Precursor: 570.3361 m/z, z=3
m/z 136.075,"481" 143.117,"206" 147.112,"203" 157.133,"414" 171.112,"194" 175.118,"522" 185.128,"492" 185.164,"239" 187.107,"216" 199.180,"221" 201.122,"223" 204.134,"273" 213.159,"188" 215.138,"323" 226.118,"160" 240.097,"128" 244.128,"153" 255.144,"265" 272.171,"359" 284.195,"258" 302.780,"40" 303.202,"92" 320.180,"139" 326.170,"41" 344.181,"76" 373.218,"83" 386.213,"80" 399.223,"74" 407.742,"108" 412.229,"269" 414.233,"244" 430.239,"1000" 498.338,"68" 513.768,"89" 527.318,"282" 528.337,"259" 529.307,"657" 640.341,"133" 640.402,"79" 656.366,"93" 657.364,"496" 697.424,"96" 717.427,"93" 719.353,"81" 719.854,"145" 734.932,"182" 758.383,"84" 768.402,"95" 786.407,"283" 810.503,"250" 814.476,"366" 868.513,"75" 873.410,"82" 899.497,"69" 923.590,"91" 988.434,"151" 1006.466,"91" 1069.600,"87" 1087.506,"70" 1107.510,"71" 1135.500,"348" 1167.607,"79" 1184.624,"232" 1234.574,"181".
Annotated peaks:
int AV-CO: 143.12
a2: 157.13
int AV: 171.11
y1: 175.12
b2: 185.13
int VL-CO: 185.16
int VL: 213.16
int KD: 244.13
y2-NH3: 255.14
y2: 272.17
b3: 284.20
y6-H2O^2: 320.18
y3: 373.22
int DGLL: 399.22
y4-H2O: 412.23
int LKDG: 414.23
y4: 430.24
y5: 529.31
y6-NH3: 640.34
b6: 640.40
y6: 657.36
b7: 697.42
y7-H2O: 768.40
y7: 786.41
b8: 810.50
y8: 899.50
b9: 923.59
y10: 1069.60
y11-NH3: 1167.61
y11: 1184.62
Candidates:
#1 IAVLKDGLLQ[Deamidated]QVGTPR (confidence 0.99)
Mods: deamidation on Q10
Chemical formula: C76H133N21O23
Explained intensity: 59%
Backbone bonds with an ion: 13 of 15
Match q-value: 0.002
Residues whose order the peaks leave open: I1-A2, L4-K5

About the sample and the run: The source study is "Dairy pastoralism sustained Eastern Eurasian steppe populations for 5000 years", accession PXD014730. Sample details: organism: Homo sapiens (ancient); material: dental calculus; extract: demineralized, SP3 protein extraction. The digestion used trypsin. MS/MS acquired on Q Exactive.